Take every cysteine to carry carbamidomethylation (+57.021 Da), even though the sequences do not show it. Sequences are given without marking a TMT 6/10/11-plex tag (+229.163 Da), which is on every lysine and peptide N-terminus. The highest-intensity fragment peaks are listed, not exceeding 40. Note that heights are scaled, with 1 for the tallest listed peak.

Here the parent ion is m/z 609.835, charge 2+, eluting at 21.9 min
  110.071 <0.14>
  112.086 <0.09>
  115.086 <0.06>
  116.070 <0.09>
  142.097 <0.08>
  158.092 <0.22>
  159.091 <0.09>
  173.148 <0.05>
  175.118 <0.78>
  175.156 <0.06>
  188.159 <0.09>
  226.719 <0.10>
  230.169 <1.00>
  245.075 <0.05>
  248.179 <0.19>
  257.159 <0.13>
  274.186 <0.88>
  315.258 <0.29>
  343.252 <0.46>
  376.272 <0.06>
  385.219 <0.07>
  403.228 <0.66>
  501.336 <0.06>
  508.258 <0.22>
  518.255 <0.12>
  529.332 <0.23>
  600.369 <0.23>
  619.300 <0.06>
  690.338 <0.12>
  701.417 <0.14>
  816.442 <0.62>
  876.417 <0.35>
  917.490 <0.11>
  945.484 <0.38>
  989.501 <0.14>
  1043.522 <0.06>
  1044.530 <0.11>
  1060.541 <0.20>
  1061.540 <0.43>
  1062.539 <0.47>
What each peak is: whole tag 230.169, y2 274.186, y1 175.118, y3 403.228, b5 816.442, b1 343.252, b6 945.484, y7 876.417, a1 315.258, b2 529.332, b3 600.369, y1-NH3 158.092, b4 701.417, y2-NH3 257.159, y6 690.338, y4 518.255, a6 917.490, imm. W 159.091, imm. R-NH3 112.086, y3-H2O 385.219, a2 501.336, y5 619.300, N[Deamidated]E internal 245.075
Best hit: LWATN[Deamidated]EVR
Confidence: 0.99
Modified residues: deamidation on N5
Formula: C52[13C]4H88N13[15N]O16
Measured neutral mass: 1217.655 Da
Stretches of unproven order: none

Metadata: The material is from Arabidopsis thaliana. Experimental condition: material: whole seedlings. Digest: trypsin. MS instrument: Q Exactive | fragmentation: HCD.